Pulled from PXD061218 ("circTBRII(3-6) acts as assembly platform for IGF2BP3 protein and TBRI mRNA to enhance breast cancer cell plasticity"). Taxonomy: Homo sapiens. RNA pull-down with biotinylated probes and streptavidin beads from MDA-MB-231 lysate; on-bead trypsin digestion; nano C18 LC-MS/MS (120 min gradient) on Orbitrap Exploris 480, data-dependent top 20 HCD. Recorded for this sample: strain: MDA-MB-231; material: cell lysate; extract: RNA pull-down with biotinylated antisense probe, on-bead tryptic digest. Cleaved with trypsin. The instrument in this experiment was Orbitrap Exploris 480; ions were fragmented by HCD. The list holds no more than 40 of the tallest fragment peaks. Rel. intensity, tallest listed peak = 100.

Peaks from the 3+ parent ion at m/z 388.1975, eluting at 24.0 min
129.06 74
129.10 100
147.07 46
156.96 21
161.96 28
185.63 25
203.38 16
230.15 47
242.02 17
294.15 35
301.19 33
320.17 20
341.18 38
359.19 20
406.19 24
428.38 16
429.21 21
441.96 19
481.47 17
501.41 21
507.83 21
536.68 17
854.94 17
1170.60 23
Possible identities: {"TKAPQDVEM[Oxidation]K": "90%"}
PTMs: oxidation on M9; Molecular formula: C48H83N13O18S; Theoretical neutral mass: 1161.5700 Da; Mass error: +0.6 ppm; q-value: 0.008
Annotation:
129.10 y1-H2O
230.15 b2
294.15 y2
301.19 b3
359.19 y3-CH4SO